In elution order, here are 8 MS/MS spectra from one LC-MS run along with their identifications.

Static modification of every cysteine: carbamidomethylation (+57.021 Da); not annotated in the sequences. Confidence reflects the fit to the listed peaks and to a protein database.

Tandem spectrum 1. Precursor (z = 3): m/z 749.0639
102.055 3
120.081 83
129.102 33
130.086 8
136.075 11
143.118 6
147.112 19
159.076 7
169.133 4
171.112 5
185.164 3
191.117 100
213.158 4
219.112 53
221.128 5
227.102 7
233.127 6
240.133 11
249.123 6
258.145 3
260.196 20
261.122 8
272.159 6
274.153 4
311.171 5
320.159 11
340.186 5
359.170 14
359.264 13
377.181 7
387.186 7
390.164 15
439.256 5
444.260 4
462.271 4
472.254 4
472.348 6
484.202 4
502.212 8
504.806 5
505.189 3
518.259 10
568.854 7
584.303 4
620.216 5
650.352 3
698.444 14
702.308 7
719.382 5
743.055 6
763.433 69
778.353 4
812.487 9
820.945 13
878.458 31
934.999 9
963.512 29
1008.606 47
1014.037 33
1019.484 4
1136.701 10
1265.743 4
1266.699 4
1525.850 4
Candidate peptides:
1. AFTGIDDPYEKPVNPEIVIK [almost certain]
Elemental formula: C104H161N23O32
Calculated mass: 2244.1678 Da
Error: +0.9 ppm
Neutral mass: 2244.170 Da
Labelled peaks:
102.055 3 = imm E
120.081 83 = imm F
129.102 33 = y1-H2O
130.086 8 = y1-NH3
136.075 11 = imm Y
143.118 6 = int GI-CO
147.112 19 = y1
159.076 7 = int TG
169.133 4 = n/a
171.112 5 = int GI
185.164 3 = int IV-CO
191.117 100 = a2
213.158 4 = int IV
219.112 53 = b2
221.128 5 = int FT-CO
227.102 7 = int PE
233.127 6 = int PY-CO
240.133 11 = int EK-H2O
249.123 6 = int FT
258.145 3 = int EK
260.196 20 = y2
261.122 8 = int PY
272.159 6 = int TGI
274.153 4 = n/a
311.171 5 = int PVN
320.159 11 = b3
340.186 5 = int PEI
359.170 14 = b4-H2O
359.264 13 = y3
377.181 7 = b4
387.186 7 = int TGID
390.164 15 = int PYE
439.256 5 = int PEIV
444.260 4 = n/a
462.271 4 = n/a
472.254 4 = b5-H2O
472.348 6 = y4
484.202 4 = n/a
502.212 8 = n/a
504.806 5 = y9++
505.189 3 = int DPYE
518.259 10 = int PYEK
568.854 7 = y10++
584.303 4 = n/a
620.216 5 = n/a
650.352 3 = int PVNPEI
698.444 14 = y6
702.308 7 = b7-H2O
719.382 5 = n/a
743.055 6 = parent-H2O+++
763.433 69 = y13++
778.353 4 = n/a
812.487 9 = y7
820.945 13 = y14++
878.458 31 = y15++
934.999 9 = y16++
963.512 29 = y17++
1008.606 47 = y9
1014.037 33 = y18++
1019.484 4 = n/a
1136.701 10 = y10
1265.743 4 = y11
1266.699 4 = n/a
1525.850 4 = y13

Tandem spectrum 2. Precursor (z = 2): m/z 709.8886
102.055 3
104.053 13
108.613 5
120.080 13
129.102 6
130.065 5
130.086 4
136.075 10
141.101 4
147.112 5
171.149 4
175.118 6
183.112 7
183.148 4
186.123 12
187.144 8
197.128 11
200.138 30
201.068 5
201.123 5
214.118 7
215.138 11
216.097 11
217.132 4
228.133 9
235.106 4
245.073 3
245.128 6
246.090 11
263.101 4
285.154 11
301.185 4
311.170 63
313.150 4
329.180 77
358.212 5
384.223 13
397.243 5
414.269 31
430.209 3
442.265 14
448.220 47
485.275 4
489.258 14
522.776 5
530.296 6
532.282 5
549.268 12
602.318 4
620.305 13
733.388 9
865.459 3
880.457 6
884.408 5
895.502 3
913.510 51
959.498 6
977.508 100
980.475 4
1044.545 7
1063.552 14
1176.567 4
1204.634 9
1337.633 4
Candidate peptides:
1. ITNIPFLATPM[+15.9949]GK [almost certain]
Elemental formula: C65H107N15O18S
Calculated mass: 1417.7639 Da
Error: -0.9 ppm
Neutral mass: 1417.763 Da
Labelled peaks:
102.055 3 = n/a
104.053 13 = imm M
108.613 5 = n/a
120.080 13 = imm F
129.102 6 = y1-H2O
130.065 5 = n/a
130.086 4 = y1-NH3
136.075 10 = n/a
141.101 4 = n/a
147.112 5 = y1
171.149 4 = n/a
175.118 6 = n/a
183.112 7 = n/a
183.148 4 = n/a
186.123 12 = y2-H2O
187.144 8 = a2
197.128 11 = b2-H2O
200.138 30 = int NI-CO
201.068 5 = n/a
201.123 5 = n/a
214.118 7 = n/a
215.138 11 = b2
216.097 11 = int TN
217.132 4 = int PF-CO
228.133 9 = int NI
235.106 4 = n/a
245.073 3 = n/a
245.128 6 = int PF
246.090 11 = n/a
263.101 4 = n/a
285.154 11 = n/a
301.185 4 = a3
311.170 63 = b3-H2O
313.150 4 = n/a
329.180 77 = b3
358.212 5 = int IPF
384.223 13 = y4-CH4SO
397.243 5 = n/a
414.269 31 = a4
430.209 3 = y4-H2O
442.265 14 = b4
448.220 47 = y4
485.275 4 = n/a
489.258 14 = y9++
522.776 5 = n/a
530.296 6 = int PFLAT
532.282 5 = n/a
549.268 12 = y5
602.318 4 = n/a
620.305 13 = y6
733.388 9 = y7
865.459 3 = n/a
880.457 6 = y8
884.408 5 = n/a
895.502 3 = n/a
913.510 51 = y9-CH4SO
959.498 6 = y9-H2O
977.508 100 = y9
980.475 4 = n/a
1044.545 7 = n/a
1063.552 14 = n/a
1176.567 4 = n/a
1204.634 9 = y11
1337.633 4 = n/a

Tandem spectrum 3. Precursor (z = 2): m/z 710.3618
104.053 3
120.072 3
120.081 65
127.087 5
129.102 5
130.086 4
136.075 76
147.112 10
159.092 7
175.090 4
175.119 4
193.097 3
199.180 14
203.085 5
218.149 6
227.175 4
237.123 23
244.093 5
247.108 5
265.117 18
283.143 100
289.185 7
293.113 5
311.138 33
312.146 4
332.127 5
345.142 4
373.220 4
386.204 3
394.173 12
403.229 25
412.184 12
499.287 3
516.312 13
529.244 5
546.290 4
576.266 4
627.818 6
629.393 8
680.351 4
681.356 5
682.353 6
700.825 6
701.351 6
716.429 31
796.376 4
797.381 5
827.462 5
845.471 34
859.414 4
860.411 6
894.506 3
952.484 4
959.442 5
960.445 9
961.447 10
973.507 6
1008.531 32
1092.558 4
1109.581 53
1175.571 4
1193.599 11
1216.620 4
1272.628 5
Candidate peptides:
1. FYTYESLINAAK [almost certain]
Elemental formula: C67H98N14O20
Calculated mass: 1418.7082 Da
Error: +0.6 ppm
Neutral mass: 1418.709 Da
Labelled peaks:
104.053 3 = n/a
120.072 3 = n/a
120.081 65 = imm F
127.087 5 = n/a
129.102 5 = y1-H2O
130.086 4 = y1-NH3
136.075 76 = imm Y
147.112 10 = y1
159.092 7 = n/a
175.090 4 = n/a
175.119 4 = n/a
193.097 3 = n/a
199.180 14 = int LI-CO
203.085 5 = n/a
218.149 6 = y2
227.175 4 = int LI
237.123 23 = int YT-CO
244.093 5 = n/a
247.108 5 = int YT-H2O
265.117 18 = int YT
283.143 100 = a2
289.185 7 = y3
293.113 5 = int YE
311.138 33 = b2
312.146 4 = n/a
332.127 5 = n/a
345.142 4 = n/a
373.220 4 = n/a
386.204 3 = y4-NH3
394.173 12 = b3-H2O
403.229 25 = y4
412.184 12 = b3
499.287 3 = y5-NH3
516.312 13 = y5
529.244 5 = n/a
546.290 4 = y10-H2O++
576.266 4 = n/a
627.818 6 = y11-H2O++
629.393 8 = y6
680.351 4 = n/a
681.356 5 = n/a
682.353 6 = n/a
700.825 6 = n/a
701.351 6 = parent-H2O++
716.429 31 = y7
796.376 4 = n/a
797.381 5 = n/a
827.462 5 = y8-H2O
845.471 34 = y8
859.414 4 = n/a
860.411 6 = n/a
894.506 3 = n/a
952.484 4 = n/a
959.442 5 = n/a
960.445 9 = n/a
961.447 10 = n/a
973.507 6 = n/a
1008.531 32 = y9
1092.558 4 = y10-NH3
1109.581 53 = y10
1175.571 4 = n/a
1193.599 11 = n/a
1216.620 4 = n/a
1272.628 5 = n/a

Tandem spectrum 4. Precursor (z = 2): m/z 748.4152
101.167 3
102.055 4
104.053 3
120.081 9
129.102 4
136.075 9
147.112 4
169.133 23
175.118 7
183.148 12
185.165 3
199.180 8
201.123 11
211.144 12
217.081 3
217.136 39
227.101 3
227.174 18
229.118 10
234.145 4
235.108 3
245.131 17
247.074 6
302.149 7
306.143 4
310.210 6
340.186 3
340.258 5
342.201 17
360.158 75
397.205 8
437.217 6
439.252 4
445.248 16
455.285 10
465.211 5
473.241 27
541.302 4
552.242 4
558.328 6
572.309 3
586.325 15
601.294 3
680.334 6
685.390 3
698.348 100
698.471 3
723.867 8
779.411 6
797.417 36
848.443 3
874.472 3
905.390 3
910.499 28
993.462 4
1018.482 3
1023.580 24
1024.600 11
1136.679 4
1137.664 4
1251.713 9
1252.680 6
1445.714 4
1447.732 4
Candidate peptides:
1. IMDILIVPGFYSK [almost certain]
Elemental formula: C72H114N14O18S
Calculated mass: 1494.8156 Da
Error: +0.1 ppm
Neutral mass: 1494.816 Da
Labelled peaks:
101.167 3 = n/a
102.055 4 = n/a
104.053 3 = imm M
120.081 9 = imm F
129.102 4 = y1-H2O
136.075 9 = imm Y
147.112 4 = y1
169.133 23 = n/a
175.118 7 = n/a
183.148 12 = n/a
185.165 3 = n/a
199.180 8 = int IL-CO
201.123 11 = int DI-CO
211.144 12 = n/a
217.081 3 = n/a
217.136 39 = a2
227.101 3 = n/a
227.174 18 = int IL
229.118 10 = int DI
234.145 4 = y2
235.108 3 = n/a
245.131 17 = b2
247.074 6 = int MD
302.149 7 = int PGF
306.143 4 = n/a
310.210 6 = int IVP
340.186 3 = n/a
340.258 5 = int ILI
342.201 17 = int DIL
360.158 75 = b3
397.205 8 = y3
437.217 6 = n/a
439.252 4 = n/a
445.248 16 = a4
455.285 10 = int DILI
465.211 5 = int PGFY
473.241 27 = b4
541.302 4 = n/a
552.242 4 = int PGFYS
558.328 6 = a5
572.309 3 = n/a
586.325 15 = b5
601.294 3 = y5
680.334 6 = y6-H2O
685.390 3 = n/a
698.348 100 = y6
698.471 3 = n/a
723.867 8 = n/a
779.411 6 = y7-H2O
797.417 36 = y7
848.443 3 = n/a
874.472 3 = n/a
905.390 3 = n/a
910.499 28 = y8
993.462 4 = n/a
1018.482 3 = n/a
1023.580 24 = y9
1024.600 11 = n/a
1136.679 4 = n/a
1137.664 4 = n/a
1251.713 9 = n/a
1252.680 6 = n/a
1445.714 4 = n/a
1447.732 4 = n/a

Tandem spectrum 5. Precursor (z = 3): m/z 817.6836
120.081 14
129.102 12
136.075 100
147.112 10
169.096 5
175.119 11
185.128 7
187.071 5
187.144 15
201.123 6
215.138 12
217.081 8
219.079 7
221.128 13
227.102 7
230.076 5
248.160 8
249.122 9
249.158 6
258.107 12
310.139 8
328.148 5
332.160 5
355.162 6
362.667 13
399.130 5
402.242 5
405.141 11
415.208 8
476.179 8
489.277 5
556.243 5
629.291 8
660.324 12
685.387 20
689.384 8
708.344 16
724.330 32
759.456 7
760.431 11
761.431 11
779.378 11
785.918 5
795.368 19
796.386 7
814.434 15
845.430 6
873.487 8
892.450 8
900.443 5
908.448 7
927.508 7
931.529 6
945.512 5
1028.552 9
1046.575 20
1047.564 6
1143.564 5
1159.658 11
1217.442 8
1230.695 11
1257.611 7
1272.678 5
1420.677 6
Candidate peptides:
1. TFTFDNMMNDYYIAPAFM[+15.9949]DK [highly likely]
Elemental formula: C111H155N23O34S3
Calculated mass: 2450.0269 Da
Error: +0.8 ppm
Neutral mass: 2450.029 Da
Labelled peaks:
120.081 14 = imm F
129.102 12 = y1-H2O
136.075 100 = imm Y
147.112 10 = y1
169.096 5 = n/a
175.119 11 = n/a
185.128 7 = n/a
187.071 5 = n/a
187.144 15 = n/a
201.123 6 = n/a
215.138 12 = n/a
217.081 8 = n/a
219.079 7 = n/a
221.128 13 = a2
227.102 7 = n/a
230.076 5 = n/a
248.160 8 = n/a
249.122 9 = b2
249.158 6 = n/a
258.107 12 = n/a
310.139 8 = n/a
328.148 5 = n/a
332.160 5 = b3-H2O
355.162 6 = n/a
362.667 13 = y6++
399.130 5 = n/a
402.242 5 = n/a
405.141 11 = n/a
415.208 8 = n/a
476.179 8 = n/a
489.277 5 = n/a
556.243 5 = y4
629.291 8 = n/a
660.324 12 = n/a
685.387 20 = n/a
689.384 8 = n/a
708.344 16 = n/a
724.330 32 = y6
759.456 7 = n/a
760.431 11 = n/a
761.431 11 = n/a
779.378 11 = n/a
785.918 5 = n/a
795.368 19 = y7
796.386 7 = n/a
814.434 15 = n/a
845.430 6 = n/a
873.487 8 = n/a
892.450 8 = n/a
900.443 5 = n/a
908.448 7 = y8
927.508 7 = n/a
931.529 6 = n/a
945.512 5 = n/a
1028.552 9 = n/a
1046.575 20 = n/a
1047.564 6 = n/a
1143.564 5 = n/a
1159.658 11 = n/a
1217.442 8 = b10
1230.695 11 = n/a
1257.611 7 = n/a
1272.678 5 = n/a
1420.677 6 = n/a

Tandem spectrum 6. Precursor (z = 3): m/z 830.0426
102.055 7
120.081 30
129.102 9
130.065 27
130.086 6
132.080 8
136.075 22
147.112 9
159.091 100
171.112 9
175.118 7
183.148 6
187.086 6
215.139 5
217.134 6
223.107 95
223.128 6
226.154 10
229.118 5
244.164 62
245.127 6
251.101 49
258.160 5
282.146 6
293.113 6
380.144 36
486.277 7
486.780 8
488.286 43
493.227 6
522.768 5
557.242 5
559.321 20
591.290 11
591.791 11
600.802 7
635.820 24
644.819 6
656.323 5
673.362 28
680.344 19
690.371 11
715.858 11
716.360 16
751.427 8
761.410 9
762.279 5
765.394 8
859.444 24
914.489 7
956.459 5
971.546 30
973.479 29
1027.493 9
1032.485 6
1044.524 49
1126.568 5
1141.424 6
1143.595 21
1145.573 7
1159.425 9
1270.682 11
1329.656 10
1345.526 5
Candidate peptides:
1. SYELDDSDSFWVANWNAPFPK [almost certain]
Elemental formula: C116H154N26O36
Calculated mass: 2487.1019 Da
Error: +1.6 ppm
Neutral mass: 2487.106 Da
Labelled peaks:
102.055 7 = imm E
120.081 30 = imm F
129.102 9 = y1-H2O
130.065 27 = n/a
130.086 6 = y1-NH3
132.080 8 = n/a
136.075 22 = imm Y
147.112 9 = y1
159.091 100 = imm W
171.112 9 = int VA
175.118 7 = n/a
183.148 6 = n/a
187.086 6 = n/a
215.139 5 = n/a
217.134 6 = int PF-CO
223.107 95 = a2
223.128 6 = n/a
226.154 10 = y2-H2O
229.118 5 = int LD
244.164 62 = y2
245.127 6 = int PF
251.101 49 = b2
258.160 5 = n/a
282.146 6 = n/a
293.113 6 = int YE
380.144 36 = b3
486.277 7 = n/a
486.780 8 = n/a
488.286 43 = y4
493.227 6 = b4
522.768 5 = y9++
557.242 5 = n/a
559.321 20 = y5
591.290 11 = n/a
591.791 11 = n/a
600.802 7 = n/a
635.820 24 = n/a
644.819 6 = n/a
656.323 5 = n/a
673.362 28 = y6
680.344 19 = n/a
690.371 11 = n/a
715.858 11 = n/a
716.360 16 = n/a
751.427 8 = n/a
761.410 9 = n/a
762.279 5 = n/a
765.394 8 = n/a
859.444 24 = y7
914.489 7 = n/a
956.459 5 = y8-NH3
971.546 30 = n/a
973.479 29 = y8
1027.493 9 = y9-NH3
1032.485 6 = n/a
1044.524 49 = y9
1126.568 5 = y10-NH3
1141.424 6 = b10-H2O
1143.595 21 = y10
1145.573 7 = n/a
1159.425 9 = b10
1270.682 11 = n/a
1329.656 10 = y11
1345.526 5 = b11

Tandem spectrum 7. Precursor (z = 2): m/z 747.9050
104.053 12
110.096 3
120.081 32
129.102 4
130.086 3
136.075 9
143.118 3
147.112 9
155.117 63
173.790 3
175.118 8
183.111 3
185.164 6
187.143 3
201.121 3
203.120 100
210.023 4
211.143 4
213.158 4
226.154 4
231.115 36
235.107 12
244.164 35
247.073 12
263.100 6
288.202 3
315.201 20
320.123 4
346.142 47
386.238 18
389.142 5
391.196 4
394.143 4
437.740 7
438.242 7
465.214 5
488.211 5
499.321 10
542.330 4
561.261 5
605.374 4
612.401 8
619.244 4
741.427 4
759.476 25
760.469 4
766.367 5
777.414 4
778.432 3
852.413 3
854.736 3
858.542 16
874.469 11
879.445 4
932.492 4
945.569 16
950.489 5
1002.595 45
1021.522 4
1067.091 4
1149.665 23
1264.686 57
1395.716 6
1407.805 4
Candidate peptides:
1. VMDFGSVFLLAAPK [almost certain]
Elemental formula: C71H111N15O18S
Calculated mass: 1493.7952 Da
Error: +0.1 ppm
Neutral mass: 1493.795 Da
Labelled peaks:
104.053 12 = imm M
110.096 3 = n/a
120.081 32 = imm F
129.102 4 = y1-H2O
130.086 3 = y1-NH3
136.075 9 = n/a
143.118 3 = n/a
147.112 9 = y1
155.117 63 = n/a
173.790 3 = n/a
175.118 8 = n/a
183.111 3 = n/a
185.164 6 = n/a
187.143 3 = n/a
201.121 3 = n/a
203.120 100 = a2
210.023 4 = n/a
211.143 4 = n/a
213.158 4 = n/a
226.154 4 = y2-H2O
231.115 36 = b2
235.107 12 = int DF-CO
244.164 35 = y2
247.073 12 = int MD
263.100 6 = int DF
288.202 3 = n/a
315.201 20 = y3
320.123 4 = int DFG
346.142 47 = b3
386.238 18 = y4
389.142 5 = n/a
391.196 4 = int FGSV
394.143 4 = int MDF
437.740 7 = n/a
438.242 7 = n/a
465.214 5 = n/a
488.211 5 = n/a
499.321 10 = y5
542.330 4 = n/a
561.261 5 = n/a
605.374 4 = n/a
612.401 8 = y6
619.244 4 = n/a
741.427 4 = n/a
759.476 25 = y7
760.469 4 = n/a
766.367 5 = n/a
777.414 4 = n/a
778.432 3 = n/a
852.413 3 = n/a
854.736 3 = n/a
858.542 16 = y8
874.469 11 = n/a
879.445 4 = n/a
932.492 4 = n/a
945.569 16 = y9
950.489 5 = n/a
1002.595 45 = y10
1021.522 4 = n/a
1067.091 4 = n/a
1149.665 23 = y11
1264.686 57 = y12
1395.716 6 = y13
1407.805 4 = n/a

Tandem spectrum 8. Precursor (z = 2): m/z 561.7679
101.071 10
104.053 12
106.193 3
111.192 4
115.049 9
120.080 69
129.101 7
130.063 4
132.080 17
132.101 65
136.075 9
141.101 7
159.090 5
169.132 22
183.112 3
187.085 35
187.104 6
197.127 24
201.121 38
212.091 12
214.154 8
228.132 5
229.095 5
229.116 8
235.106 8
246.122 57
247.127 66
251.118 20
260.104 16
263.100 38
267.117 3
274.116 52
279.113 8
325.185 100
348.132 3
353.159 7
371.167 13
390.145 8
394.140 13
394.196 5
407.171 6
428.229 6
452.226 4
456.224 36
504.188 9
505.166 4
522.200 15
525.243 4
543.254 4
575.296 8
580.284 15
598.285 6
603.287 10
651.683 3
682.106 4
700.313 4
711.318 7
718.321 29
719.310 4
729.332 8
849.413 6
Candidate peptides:
1. SWPVQMFDI [almost certain]
Elemental formula: C53H75N11O14S
Calculated mass: 1121.5216 Da
Error: -0.3 ppm
Neutral mass: 1121.521 Da
Labelled peaks:
101.071 10 = imm Q
104.053 12 = imm M
106.193 3 = n/a
111.192 4 = n/a
115.049 9 = n/a
120.080 69 = imm F
129.101 7 = n/a
130.063 4 = n/a
132.080 17 = n/a
132.101 65 = y1
136.075 9 = n/a
141.101 7 = n/a
159.090 5 = imm W
169.132 22 = int PV-CO
183.112 3 = n/a
187.085 35 = n/a
187.104 6 = n/a
197.127 24 = int PV
201.121 38 = n/a
212.091 12 = n/a
214.154 8 = n/a
228.132 5 = int VQ
229.095 5 = n/a
229.116 8 = y2-H2O
235.106 8 = int FD-CO
246.122 57 = a2
247.127 66 = y2
251.118 20 = int MF-CO
260.104 16 = int QM
263.100 38 = int FD
267.117 3 = n/a
274.116 52 = b2
279.113 8 = int MF
325.185 100 = int PVQ
348.132 3 = n/a
353.159 7 = b3-H2O
371.167 13 = b3
390.145 8 = n/a
394.140 13 = int MFD
394.196 5 = y3
407.171 6 = int QMF
428.229 6 = n/a
452.226 4 = b4-H2O
456.224 36 = int PVQM
504.188 9 = n/a
505.166 4 = n/a
522.200 15 = int QMFD
525.243 4 = n/a
543.254 4 = n/a
575.296 8 = n/a
580.284 15 = b5-H2O
598.285 6 = b5
603.287 10 = int PVQMF
651.683 3 = n/a
682.106 4 = n/a
700.313 4 = n/a
711.318 7 = b6-H2O
718.321 29 = int PVQMFD
719.310 4 = n/a
729.332 8 = b6
849.413 6 = y7

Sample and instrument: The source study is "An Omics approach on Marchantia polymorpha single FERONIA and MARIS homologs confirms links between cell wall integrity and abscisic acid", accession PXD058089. Organism of origin: Marchantia polymorpha. Digestion enzyme: trypsin. Which instrument and fragmentation? Q Exactive Plus and HCD.